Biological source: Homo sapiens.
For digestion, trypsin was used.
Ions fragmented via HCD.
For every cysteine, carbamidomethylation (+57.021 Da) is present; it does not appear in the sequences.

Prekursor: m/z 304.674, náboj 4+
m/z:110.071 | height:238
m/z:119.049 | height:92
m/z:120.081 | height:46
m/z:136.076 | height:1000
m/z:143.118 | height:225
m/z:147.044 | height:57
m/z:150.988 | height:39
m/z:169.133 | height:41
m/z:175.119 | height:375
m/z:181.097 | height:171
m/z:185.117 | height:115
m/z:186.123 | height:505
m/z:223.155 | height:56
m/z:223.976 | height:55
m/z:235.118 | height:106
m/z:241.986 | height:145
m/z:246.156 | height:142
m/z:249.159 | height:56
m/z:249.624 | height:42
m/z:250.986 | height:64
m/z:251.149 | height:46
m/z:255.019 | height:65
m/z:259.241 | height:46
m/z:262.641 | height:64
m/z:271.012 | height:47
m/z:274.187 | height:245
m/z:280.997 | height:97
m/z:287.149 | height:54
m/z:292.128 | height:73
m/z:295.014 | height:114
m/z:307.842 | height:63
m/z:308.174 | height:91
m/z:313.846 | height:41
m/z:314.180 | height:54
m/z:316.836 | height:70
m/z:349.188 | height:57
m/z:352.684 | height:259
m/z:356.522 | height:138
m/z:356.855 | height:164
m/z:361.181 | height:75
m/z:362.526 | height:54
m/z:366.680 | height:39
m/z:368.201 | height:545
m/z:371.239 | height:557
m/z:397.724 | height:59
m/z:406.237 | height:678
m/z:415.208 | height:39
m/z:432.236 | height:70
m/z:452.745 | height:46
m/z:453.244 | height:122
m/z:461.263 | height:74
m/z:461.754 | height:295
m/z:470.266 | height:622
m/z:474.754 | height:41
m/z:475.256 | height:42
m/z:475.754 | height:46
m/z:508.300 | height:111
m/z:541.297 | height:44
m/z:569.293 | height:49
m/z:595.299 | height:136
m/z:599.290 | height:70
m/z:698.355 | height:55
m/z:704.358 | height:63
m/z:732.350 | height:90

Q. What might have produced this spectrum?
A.
1. LYQFRHPVR [99%]

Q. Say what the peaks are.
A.
| m/z | ion |
|---|---|
| 175.119 | y1 |
| 274.187 | y2 |
| 371.239 | y3 |
| 186.123 | y3²⁺ |
| 508.300 | y4 |
| 406.237 | y6²⁺ |
| 470.266 | y7²⁺ |
| 313.846 | y7³⁺ |
| 368.201 | y8³⁺ |
| 397.724 | y6-NH3²⁺ |
| 461.754 | y7-NH3²⁺ |
| 249.159 | a2 |
| 235.118 | int(HP) |
| 292.128 | int(YQ) |
| 432.236 | int(QFR) |
| 569.293 | int(QFRH) |
| 595.299 | int(YQFR) |
| 110.071 | immonium H |
| 120.081 | immonium F |
| 136.076 | immonium Y |

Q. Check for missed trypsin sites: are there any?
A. Yes: after R5 (1 in all).

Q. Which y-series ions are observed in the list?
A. y1, y2, y3, y4, y6, y7 and y8.

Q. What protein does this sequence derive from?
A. Protein ripply2 (RIPPLY2, Q5TAB7), residues 72 to 80.

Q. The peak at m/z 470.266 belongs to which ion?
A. The peak at m/z 470.266 is assigned to y7²⁺, which represents the last 7 residues (QFRHPVR), charge 2+.